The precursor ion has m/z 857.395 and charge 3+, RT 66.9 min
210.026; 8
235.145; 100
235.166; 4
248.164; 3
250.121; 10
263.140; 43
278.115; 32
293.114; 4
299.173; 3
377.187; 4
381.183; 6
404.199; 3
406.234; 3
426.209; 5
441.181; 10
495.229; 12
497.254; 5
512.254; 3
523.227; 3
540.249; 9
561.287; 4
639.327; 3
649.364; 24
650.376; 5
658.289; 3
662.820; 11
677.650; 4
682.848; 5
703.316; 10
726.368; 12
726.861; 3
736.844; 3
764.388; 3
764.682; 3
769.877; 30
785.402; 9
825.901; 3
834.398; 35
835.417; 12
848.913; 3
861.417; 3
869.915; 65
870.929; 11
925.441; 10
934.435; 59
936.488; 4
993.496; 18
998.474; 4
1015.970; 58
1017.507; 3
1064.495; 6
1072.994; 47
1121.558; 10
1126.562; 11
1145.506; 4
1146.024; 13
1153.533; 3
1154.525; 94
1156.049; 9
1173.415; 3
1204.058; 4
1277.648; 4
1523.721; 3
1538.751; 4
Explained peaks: 235.15 = a2, 248.16 = y2, 250.12 = internal-YN-CO, 263.14 = b2, 278.12 = internal-YN, 293.11 = internal-YE, 406.23 = y4, 426.21 = b3, 441.18 = internal-YNY, 497.25 = y10^2, 512.25 = a4, 523.23 = b4-NH3, 540.25 = b4, 561.29 = y11^2, 639.33 = y13^2, 649.36 = y6, 682.85 = y14^2, 703.32 = b5, 726.37 = y15^2, 764.39 = y7, 769.88 = y16^2, 834.40 = y17^2, 835.42 = y8, 861.42 = y18-NH3^2, 869.92 = y18^2, 925.44 = y19-H2O^2, 934.44 = y19^2, 936.49 = y9, 993.50 = y10, 1015.97 = y20^2, 1064.50 = y21-NH3^2, 1072.99 = y21^2, 1121.56 = y11, 1145.51 = y22-H2O^2, 1146.02 = y22-NH3^2, 1154.53 = y22^2, 1204.06 = y23^2, 1277.65 = y13, 1538.75 = y16
Top candidate: YVYNYEAESSSGVQGTADSRSATK
How sure: 99%
Also possible: nothing close
Elemental formula: C108H164N30O43; From protein: Apolipoprotein B-100 (Apob, E9Q414); Residues whose order the peaks leave open: G12-V13, S19-R20, S21-A22, T23-K24

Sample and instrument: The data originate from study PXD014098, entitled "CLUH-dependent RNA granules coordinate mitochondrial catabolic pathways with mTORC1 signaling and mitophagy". Source species: Mus musculus. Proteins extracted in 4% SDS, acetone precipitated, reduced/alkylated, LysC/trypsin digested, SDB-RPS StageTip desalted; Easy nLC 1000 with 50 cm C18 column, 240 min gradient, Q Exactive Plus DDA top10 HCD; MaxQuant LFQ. The digest was prepared with trypsin. The peptide ions were fragmented by HCD.